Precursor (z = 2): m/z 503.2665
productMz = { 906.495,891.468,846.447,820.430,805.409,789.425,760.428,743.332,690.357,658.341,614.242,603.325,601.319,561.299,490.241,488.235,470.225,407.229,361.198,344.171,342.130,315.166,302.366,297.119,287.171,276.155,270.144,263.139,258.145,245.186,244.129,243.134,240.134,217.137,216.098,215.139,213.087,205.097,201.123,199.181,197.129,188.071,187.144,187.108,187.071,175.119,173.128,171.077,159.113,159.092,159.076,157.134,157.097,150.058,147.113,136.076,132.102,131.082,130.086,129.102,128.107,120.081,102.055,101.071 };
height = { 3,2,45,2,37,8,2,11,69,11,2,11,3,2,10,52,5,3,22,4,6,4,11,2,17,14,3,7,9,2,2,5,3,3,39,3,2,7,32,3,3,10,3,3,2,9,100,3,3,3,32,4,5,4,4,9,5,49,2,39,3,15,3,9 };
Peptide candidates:
- TVFGLPDEK (50%)
- TVFGIPDEK (50%)
Measured neutral mass: 1004.518 Da
Assigned peaks, taking the likeliest candidate: y1 (147.11) | y2 (276.16) | y4 (488.24) | y5 (601.32) | y6 (658.34) | y7 (805.41) | b2 (201.12) | y1-H2O (129.10) | y1-NH3 (130.09) | y2-H2O (258.15) | y4-H2O (470.23) | a2 (173.13) | internal-PDE (342.13) | imm(E) (102.06) | imm(F) (120.08)

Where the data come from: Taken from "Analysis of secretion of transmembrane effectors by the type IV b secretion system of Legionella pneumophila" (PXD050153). Origin (species): Legionella pneumophila. Protein cleavage by trypsin. Run on Q Exactive, fragmented with HCD.